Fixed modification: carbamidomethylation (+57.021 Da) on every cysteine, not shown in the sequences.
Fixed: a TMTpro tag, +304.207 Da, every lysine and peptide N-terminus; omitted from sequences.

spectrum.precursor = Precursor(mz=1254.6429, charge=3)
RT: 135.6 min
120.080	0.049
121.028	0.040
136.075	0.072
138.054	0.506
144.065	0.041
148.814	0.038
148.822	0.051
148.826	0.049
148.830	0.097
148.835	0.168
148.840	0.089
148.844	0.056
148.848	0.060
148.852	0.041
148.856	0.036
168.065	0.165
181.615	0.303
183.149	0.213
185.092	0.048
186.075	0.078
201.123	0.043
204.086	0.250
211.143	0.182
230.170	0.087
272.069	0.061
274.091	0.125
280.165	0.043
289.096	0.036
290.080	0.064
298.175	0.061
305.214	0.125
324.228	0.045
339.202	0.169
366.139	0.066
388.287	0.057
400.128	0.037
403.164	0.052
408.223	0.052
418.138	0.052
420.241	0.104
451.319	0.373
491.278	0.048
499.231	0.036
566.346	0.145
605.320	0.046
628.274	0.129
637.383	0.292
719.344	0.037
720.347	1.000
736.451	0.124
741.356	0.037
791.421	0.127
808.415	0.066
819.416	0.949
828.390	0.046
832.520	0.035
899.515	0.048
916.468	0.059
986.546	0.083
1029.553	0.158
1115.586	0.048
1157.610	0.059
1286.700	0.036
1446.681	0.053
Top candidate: DANDVPIQCEISPLISYAGEGLESYVADK
Confidence: 99%
Elemental formula: C153[13C]14H263N35[15N]4O56S
Monoisotopic mass: 3760.9003 Da
Precursor mass error: +1.8 ppm
Explained intensity: 66%
Bond coverage: 16 of 28
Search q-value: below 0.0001
Taxon: Homo sapiens
Observed mass: 3760.907 Da
What each peak is:
120.080	0.049 [none]
121.028	0.040 [none]
136.075	0.072 [Y immonium]
138.054	0.506 [none]
144.065	0.041 [none]
148.814	0.038 [none]
148.822	0.051 [none]
148.826	0.049 [none]
148.830	0.097 [none]
148.835	0.168 [none]
148.840	0.089 [none]
148.844	0.056 [none]
148.848	0.060 [none]
148.852	0.041 [none]
148.856	0.036 [none]
168.065	0.165 [none]
181.615	0.303 [none]
183.149	0.213 [int(PI-CO)]
185.092	0.048 [int(SP)]
186.075	0.078 [none]
201.123	0.043 [int(IS)]
204.086	0.250 [none]
211.143	0.182 [int(PI)]
230.170	0.087 [none]
272.069	0.061 [int(CE-H2O)]
274.091	0.125 [none]
280.165	0.043 [int(ISP-H2O)]
289.096	0.036 [int(QC)]
290.080	0.064 [int(CE)]
298.175	0.061 [int(ISP)]
305.214	0.125 [tag ion]
324.228	0.045 [int(PLI)]
339.202	0.169 [int(PIQ)]
366.139	0.066 [none]
388.287	0.057 [none]
400.128	0.037 [int(QCE-H2O)]
403.164	0.052 [int(CEI)]
408.223	0.052 [none]
418.138	0.052 [int(QCE)]
420.241	0.104 [b1]
451.319	0.373 [y1]
491.278	0.048 [b2]
499.231	0.036 [int(PIQC)]
566.346	0.145 [y2]
605.320	0.046 [b3]
628.274	0.129 [int(PIQCE)]
637.383	0.292 [y3]
719.344	0.037 [none]
720.347	1.000 [b4]
736.451	0.124 [y4]
741.356	0.037 [int(PIQCEI)]
791.421	0.127 [a5]
808.415	0.066 [none]
819.416	0.949 [b5]
828.390	0.046 [none]
832.520	0.035 [none]
899.515	0.048 [y5]
916.468	0.059 [b6]
986.546	0.083 [y6]
1029.553	0.158 [b7]
1115.586	0.048 [y7]
1157.610	0.059 [b8]
1286.700	0.036 [none]
1446.681	0.053 [b10]

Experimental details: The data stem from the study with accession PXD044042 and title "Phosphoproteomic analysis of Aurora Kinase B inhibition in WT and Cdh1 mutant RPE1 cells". The sample material stems from Homo sapiens. The sample: strain: RPE1; material: cells; tmt mix: wild type and Cdh1 mutant, barasertib and untreated. The proteins underwent trypsin digestion. MS/MS on Orbitrap Eclipse, fragmentation by HCD.